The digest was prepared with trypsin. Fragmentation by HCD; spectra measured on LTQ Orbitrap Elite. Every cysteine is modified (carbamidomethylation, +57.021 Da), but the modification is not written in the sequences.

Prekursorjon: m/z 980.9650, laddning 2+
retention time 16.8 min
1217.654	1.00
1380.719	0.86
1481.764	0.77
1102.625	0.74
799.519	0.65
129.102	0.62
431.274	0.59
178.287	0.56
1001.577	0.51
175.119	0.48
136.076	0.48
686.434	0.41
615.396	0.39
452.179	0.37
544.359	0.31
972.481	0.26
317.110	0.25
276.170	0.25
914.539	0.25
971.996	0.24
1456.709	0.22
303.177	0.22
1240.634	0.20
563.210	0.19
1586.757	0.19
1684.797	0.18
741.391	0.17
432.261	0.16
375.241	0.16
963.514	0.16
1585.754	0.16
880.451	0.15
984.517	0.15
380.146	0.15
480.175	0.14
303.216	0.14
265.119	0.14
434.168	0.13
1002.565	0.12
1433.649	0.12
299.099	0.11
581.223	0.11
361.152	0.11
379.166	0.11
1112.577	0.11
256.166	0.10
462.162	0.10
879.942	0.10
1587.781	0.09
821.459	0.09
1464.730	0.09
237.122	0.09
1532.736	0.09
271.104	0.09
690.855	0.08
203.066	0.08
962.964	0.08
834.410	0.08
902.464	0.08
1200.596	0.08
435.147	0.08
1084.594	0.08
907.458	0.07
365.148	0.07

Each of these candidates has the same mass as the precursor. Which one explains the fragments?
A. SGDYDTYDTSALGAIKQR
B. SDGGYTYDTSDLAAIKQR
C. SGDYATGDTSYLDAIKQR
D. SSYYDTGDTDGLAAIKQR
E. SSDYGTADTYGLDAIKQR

Answer: B

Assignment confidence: firm, 99%
Fragment matches:
imm. Y 136.076
y1 175.119
b2 203.066
int YT-CO 237.122
int LAA 256.166
int YT 265.119
b4-H2O 299.099
y2 303.177
b4 317.110
int TYD 380.146
y3 431.274
a5 452.179
b5-H2O 462.162
b5 480.175
y4 544.359
b6-H2O 563.210
b6 581.223
y5 615.396
y6 686.434
y12++ 690.855
y13++ 741.391
y7 799.519
y16++ 879.942
y16++ isotope 880.451
y8 914.539
y9 1001.577
y10 1102.625
y11 1217.654
y12 1380.719
y13-NH3 1464.730
y13 1481.764